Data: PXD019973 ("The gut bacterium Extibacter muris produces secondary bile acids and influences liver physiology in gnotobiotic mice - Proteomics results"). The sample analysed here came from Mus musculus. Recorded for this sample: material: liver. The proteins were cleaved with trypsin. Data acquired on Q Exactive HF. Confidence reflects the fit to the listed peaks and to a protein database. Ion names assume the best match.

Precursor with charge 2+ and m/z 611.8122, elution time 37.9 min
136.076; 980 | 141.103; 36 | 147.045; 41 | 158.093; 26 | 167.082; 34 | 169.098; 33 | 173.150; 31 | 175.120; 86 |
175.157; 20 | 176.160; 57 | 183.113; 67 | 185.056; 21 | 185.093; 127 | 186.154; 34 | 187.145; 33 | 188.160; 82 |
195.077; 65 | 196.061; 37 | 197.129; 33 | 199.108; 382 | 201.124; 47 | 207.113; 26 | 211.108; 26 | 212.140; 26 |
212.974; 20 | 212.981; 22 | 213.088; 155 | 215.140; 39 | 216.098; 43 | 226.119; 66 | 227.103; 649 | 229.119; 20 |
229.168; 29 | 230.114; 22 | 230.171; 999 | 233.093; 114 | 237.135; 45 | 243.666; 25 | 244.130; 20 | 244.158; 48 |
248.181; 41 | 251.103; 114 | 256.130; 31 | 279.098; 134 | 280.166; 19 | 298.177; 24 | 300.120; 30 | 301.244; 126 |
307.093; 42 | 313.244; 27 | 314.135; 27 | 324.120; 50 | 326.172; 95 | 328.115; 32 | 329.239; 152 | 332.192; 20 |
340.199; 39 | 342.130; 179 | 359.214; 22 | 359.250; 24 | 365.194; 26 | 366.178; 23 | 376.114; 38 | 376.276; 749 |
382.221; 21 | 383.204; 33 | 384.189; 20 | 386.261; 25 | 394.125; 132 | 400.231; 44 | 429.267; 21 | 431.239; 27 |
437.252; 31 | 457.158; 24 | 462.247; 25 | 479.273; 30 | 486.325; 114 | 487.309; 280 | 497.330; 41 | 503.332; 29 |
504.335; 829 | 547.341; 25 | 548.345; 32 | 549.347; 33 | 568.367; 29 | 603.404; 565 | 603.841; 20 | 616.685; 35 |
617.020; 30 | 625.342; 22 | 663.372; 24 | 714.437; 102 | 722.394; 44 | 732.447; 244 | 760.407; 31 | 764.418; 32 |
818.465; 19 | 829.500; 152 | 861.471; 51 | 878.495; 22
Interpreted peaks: y1 +K[+229.1629] 376.276, y2 +Q 504.335, y3 +V 603.404, y4 +E 732.447, y5 +P 829.500, b2 +YD 279.098, b3 +D 394.125, y1-NH3 359.250, y2-H2O 486.325, y2-NH3 487.309, y4-H2O 714.437, b3-H2O 376.114, a2 251.103, int DP-CO 185.093, int PE-CO 199.108, int EV-CO 201.124, int EV-H2O 211.108, int DP 213.088, int PE 227.103, int EV 229.119, int DPE-H2O 324.120, int PEV 326.172, int DDP 328.115, int DPE 342.130, int DDPE 457.158, imm Y 136.076, tag ion 230.171
Rank 1: YDDPEVQK[+229.1629], 99%
Chemical formula: C51[13C]4H84N11[15N]O19
Calculated mass: 1221.6080 Da
Precursor error: +1.5 ppm
Intensity explained: 73%
Protein match: Stress-70 protein, mitochondrial (Hspa9, P38647)
Taxon: Mus musculus
Neutral mass: 1221.610 Da
Residues the ladder does not order: Y1-D2